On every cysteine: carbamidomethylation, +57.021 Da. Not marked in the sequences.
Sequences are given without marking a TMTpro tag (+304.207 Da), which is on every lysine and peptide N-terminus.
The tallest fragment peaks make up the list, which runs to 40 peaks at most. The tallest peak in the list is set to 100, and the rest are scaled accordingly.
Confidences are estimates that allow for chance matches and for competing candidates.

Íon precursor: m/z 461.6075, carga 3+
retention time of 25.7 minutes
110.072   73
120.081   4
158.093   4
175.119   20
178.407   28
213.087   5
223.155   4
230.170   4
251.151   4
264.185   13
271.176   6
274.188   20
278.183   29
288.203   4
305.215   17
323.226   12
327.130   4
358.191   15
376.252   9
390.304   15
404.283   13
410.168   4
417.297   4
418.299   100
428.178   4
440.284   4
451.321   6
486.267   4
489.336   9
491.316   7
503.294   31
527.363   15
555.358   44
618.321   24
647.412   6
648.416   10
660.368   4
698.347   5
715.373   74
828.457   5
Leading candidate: LHLPDNTLR
Reliability: near certain, 99%
Competing matches: none found
PTMs: only the fixed ones
Calculated monoisotopic mass: 1381.8002 Da
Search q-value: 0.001
Order taken from the database: N6-T7
Peaks accounted for: 418.30 [b1+]; 715.37 [y6+]; 110.07 [Imm-H]; 555.36 [b2+]; 503.29 [y4+]; 278.18 [b2++]; 618.32 [y5+]; 175.12 [y1+]; 305.22 [intact tag]; 390.30 [a1+]; 358.19 [y6++]; 527.36 [a2+]; 271.18 [y2-NH3+]; 828.46 [y7+]; 698.35 [y6-NH3+]; 213.09 [int(PD)]; 158.09 [y1-NH3+]; 288.20 [y2+]; 327.13 [int(PDN)]; 486.27 [y4-NH3+]; 428.18 [int(PDNT)]; 251.15 [int(HL)]; 223.16 [int(HL-CO)]

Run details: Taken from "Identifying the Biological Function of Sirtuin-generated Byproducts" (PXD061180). Origin (species): Homo sapiens. The sample: strain: HCT116; material: cell lysate; extract: soluble fraction after 48-58 °C heat gradient; multiplexed treatments: water control, O-acetyl-ADP-ribose, ADP-ribose, nicotinamide, NAD, AMP (1 mM each). Digestion was done with trypsin. Which instrument and fragmentation? Orbitrap Fusion Lumos and HCD.